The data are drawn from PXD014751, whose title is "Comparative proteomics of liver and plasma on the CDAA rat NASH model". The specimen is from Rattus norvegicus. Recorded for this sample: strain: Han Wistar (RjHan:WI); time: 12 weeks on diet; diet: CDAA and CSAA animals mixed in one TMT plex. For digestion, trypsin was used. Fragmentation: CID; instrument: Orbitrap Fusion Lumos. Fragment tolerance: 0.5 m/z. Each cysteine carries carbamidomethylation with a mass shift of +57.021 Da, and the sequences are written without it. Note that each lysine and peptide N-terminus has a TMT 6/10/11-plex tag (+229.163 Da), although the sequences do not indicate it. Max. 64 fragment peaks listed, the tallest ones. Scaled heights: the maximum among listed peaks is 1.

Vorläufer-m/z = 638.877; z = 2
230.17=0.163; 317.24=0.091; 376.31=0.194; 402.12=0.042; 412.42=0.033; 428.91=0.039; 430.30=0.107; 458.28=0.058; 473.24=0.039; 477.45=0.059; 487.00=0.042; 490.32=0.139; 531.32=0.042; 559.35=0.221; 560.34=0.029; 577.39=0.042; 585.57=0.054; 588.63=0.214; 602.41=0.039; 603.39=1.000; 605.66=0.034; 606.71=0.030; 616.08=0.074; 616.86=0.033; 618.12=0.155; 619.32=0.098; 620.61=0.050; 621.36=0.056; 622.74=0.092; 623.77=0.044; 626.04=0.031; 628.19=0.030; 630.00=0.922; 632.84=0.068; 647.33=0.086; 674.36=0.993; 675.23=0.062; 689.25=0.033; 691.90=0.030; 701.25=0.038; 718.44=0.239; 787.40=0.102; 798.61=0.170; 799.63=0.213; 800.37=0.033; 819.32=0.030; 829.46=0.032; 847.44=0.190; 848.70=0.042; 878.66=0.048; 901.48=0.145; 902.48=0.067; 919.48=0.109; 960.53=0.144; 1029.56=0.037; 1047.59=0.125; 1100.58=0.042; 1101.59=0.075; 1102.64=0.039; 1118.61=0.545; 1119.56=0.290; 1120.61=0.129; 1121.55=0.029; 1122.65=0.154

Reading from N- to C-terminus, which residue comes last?
It is lysine (K).

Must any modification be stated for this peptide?
None.

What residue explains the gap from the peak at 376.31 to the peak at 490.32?
Subtraction gives 114.01, which matches the residue mass of asparagine (N) (114.04).

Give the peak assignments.
| m/z | ion |
|---|---|
| 603.39 | y(3) |
| 674.36 | b(4) |
| 630.00 | prec-H2O++ |
| 718.44 | y(4) |
| 559.35 | b(3) |
| 376.31 | y(1) |
| 847.44 | y(5) |
| 901.48 | b(6) |
| 960.53 | y(6) |
| 490.32 | y(2) |
| 430.30 | b(2) |
| 787.40 | b(5) |
| 317.24 | b(1) |
| 902.48 | b(6) M+1 |
| 675.23 | b(4) M+1 |
| 531.32 | a(3) |
| 473.24 | y(2)-NH3 |
| 412.42 | b(2)-H2O |
| 829.46 | y(5)-H2O |
| 560.34 | b(3) M+1 |

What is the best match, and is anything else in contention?
SLEDLNK - 0.99

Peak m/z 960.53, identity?
m/z 960.53 is identified as y(6), representing the last 6 residues (LEDLNK), charge 1+.

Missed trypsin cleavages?
None present.